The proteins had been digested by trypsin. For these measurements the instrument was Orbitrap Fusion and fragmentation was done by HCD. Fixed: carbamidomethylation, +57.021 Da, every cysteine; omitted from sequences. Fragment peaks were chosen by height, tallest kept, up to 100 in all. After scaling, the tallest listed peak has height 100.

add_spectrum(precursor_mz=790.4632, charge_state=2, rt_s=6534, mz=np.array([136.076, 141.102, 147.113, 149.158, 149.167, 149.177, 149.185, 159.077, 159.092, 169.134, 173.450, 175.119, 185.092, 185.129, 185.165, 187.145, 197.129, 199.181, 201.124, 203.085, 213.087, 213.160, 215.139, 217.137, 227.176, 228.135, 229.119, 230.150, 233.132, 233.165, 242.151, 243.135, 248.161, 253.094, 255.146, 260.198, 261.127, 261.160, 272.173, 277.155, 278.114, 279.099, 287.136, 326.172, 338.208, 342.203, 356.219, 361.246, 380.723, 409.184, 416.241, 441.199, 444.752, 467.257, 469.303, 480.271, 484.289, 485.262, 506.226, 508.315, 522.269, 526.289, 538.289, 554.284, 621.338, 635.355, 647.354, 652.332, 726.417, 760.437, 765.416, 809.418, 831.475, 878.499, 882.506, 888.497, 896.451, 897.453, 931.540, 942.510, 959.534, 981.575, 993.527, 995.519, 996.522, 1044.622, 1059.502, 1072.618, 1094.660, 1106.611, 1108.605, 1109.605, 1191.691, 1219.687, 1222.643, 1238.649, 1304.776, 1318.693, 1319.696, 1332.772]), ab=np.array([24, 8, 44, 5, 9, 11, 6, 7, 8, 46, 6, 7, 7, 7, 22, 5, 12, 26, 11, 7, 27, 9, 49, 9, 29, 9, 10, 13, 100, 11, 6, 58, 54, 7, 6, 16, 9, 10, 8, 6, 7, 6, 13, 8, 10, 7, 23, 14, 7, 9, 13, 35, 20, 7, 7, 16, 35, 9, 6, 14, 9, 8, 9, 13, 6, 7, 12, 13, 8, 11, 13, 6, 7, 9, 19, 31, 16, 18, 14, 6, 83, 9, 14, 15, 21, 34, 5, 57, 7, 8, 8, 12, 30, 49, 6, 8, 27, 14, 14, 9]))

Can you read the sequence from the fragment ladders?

The precursor at m/z 790.4632, charge 2+, has a neutral mass of 1578.912 Da.

y series, C-terminal residue first, counted from water plus a proton (19.018):
y1 147.113: +128.095 = K
y2 248.161: +101.048 = T
y3 361.246: +113.085 = L/I
y4 508.315: +147.069 = F
Step from the last y ion to MH+: 1071.60 = a gap, left open

b-ion ladder, read starting at the N-terminus, from a single proton (1.007):
b? 484.289: +483.282 = a gap, left open
b? 647.354: +163.065 = Y
b? 760.437: +113.083 = L/I
b? 831.475: +71.038 = A
b? 888.497: +57.022 = G
b? 959.534: +71.037 = A
b? 1072.618: +113.084 = L/I
b? 1219.687: +147.069 = F
b? 1332.772: +113.085 = L/I
From the final b ion to the full peptide (MH+, water subtracted): 229.14 = perhaps K + T (order unknown)

What the steps support is [483.282]YLAGALFLTK; they leave the rest open. L = Leu or Ile.

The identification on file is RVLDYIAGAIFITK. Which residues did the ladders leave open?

- RVLD: calculated 483.281, observed 483.282
The peptide's calculated mass is 1578.913 Da.

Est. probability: 99%
Fragment ions: 136.076: imm(Y); 147.113: y1+; 230.150: y2-H2O+; 242.151: internal-IAG; 248.161: y2+; 361.246: y3+; 416.241: b7++; 444.752: b8++; 480.271: b9++; 484.289: b4+; 508.315: y4+; 647.354: b5+; 760.437: b6+; 831.475: b7+; 888.497: b8+; 931.540: a9+; 942.510: b9-NH3+; 959.534: b9+; 1044.622: a10+; 1072.618: b10+; 1191.691: a11+; 1219.687: b11+; 1304.776: a12+; 1332.772: b12+
Probably mixed in: M[+15.9949]IPDIDILNYDIK (2+, m/z 789.91): 260.198: y2+; 261.127: b2+; 538.289: y4+; 652.332: y5+; 765.416: y6+; 878.499: y7+; 993.527: y8+; 1106.611: y9+; 1318.693: y11+